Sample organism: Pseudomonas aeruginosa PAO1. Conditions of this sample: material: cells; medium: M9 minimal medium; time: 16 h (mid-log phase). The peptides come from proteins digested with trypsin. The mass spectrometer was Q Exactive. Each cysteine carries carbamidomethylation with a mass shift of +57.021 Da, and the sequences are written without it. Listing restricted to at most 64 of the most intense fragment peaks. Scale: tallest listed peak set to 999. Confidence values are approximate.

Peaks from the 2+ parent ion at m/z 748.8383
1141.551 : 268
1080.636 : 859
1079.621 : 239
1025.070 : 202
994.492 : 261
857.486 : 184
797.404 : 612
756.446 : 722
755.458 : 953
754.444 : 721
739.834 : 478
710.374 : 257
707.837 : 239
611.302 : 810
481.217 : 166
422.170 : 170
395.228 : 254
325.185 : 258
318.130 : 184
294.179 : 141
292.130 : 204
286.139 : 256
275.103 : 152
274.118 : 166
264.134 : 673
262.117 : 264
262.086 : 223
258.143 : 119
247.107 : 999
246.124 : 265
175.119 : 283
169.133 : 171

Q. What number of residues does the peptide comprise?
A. It contains 12 residues.

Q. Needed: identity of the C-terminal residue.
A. Lysine, i.e. K.

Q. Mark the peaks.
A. 611.30 -> y5; 264.13 -> a2; 797.40 -> y7; 739.83 -> parent-18^2+; 1141.55 -> y10-64; 710.37 -> y6; 395.23 -> y3; 292.13 -> b2; 318.13 -> internal-SET; 422.17 -> b3-17; 274.12 -> b2-18; 275.10 -> b2-17; 294.18 -> y2

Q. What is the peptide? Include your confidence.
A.
#1 QYFNM(ox)SVSETFK, probability 99%

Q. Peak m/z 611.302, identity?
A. At m/z 611.302: y5, corresponding to the last 5 residues (SETFK), charge 1+.